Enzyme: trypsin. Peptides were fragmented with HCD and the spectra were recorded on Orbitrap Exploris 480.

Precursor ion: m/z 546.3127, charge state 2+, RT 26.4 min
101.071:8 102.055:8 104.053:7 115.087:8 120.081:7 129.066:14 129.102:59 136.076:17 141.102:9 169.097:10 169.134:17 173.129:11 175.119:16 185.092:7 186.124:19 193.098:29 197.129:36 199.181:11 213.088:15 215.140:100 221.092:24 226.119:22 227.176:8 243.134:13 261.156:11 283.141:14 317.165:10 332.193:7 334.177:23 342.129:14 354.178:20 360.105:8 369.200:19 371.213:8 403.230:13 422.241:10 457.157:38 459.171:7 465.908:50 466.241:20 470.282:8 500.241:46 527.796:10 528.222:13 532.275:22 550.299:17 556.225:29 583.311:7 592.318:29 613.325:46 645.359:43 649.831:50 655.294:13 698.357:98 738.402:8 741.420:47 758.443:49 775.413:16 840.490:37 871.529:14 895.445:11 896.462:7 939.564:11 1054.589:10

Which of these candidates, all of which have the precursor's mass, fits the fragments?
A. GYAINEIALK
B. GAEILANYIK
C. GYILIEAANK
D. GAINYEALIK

Result: C, GYILIEAANK.

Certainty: firm
Explained peaks: 102.06 is E immonium | 129.10 is y1-H2O | 136.08 is Y immonium | 193.10 is a2 | 221.09 is b2 | 261.16 is y2 | 332.19 is y3 | 334.18 is b3 | 371.21 is y7-NH3 2+ | 403.23 is y4 | 532.28 is y5 | 645.36 is y6 | 741.42 is y7-NH3 | 758.44 is y7 | 871.53 is y8
Probable co-eluting peptide: EIPDEDVVKIMGHR (3+), giving 175.12 is y1 | 243.13 is b2 | 369.20 is y3 | 500.24 is y4 | 613.33 is y5 | 840.49 is y7 | 939.56 is y8 | 1054.59 is y9